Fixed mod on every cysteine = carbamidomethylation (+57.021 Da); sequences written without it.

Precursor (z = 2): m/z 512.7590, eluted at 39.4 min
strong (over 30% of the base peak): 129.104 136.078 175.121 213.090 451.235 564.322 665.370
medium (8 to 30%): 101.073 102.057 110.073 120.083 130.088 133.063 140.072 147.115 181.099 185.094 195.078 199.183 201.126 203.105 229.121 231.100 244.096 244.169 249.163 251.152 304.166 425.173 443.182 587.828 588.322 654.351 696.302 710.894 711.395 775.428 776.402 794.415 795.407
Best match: ETETIFER
Match confidence: very high, 99%
PTMs: none
Error: +15.8 ppm
Matched intensity: 42%
Bonds covered: 6 of 7
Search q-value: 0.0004
Protein match: Glycosyl transferase family 1 (CKN69_01955, A0A2R7ZYX0)
Residues: 94-101
Species: Carnobacterium divergens
Precursor neutral mass: 1023.503 Da
Fragment assignments: a1 102.057, Imm-F 120.083, y1 175.121, a2 203.105, b2-H2O 213.090, b2 231.100, y2 304.166, b4-H2O 443.182, y3 451.235, y4 564.322, y5 665.370, y6-H2O 776.402, y6 794.415

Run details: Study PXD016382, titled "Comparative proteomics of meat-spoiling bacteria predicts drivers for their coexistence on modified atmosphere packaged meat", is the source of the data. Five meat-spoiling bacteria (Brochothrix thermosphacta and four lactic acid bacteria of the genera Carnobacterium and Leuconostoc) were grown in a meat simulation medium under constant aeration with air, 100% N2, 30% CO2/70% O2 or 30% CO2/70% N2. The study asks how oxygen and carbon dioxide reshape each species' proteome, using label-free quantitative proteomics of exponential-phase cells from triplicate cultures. Recorded for this sample: material: bacterial cells; medium: meat simulation medium; time: exponential growth phase. Peptides were generated by digestion with trypsin. Fragmentation was carried out by HCD, with Q Exactive HF-X as the instrument.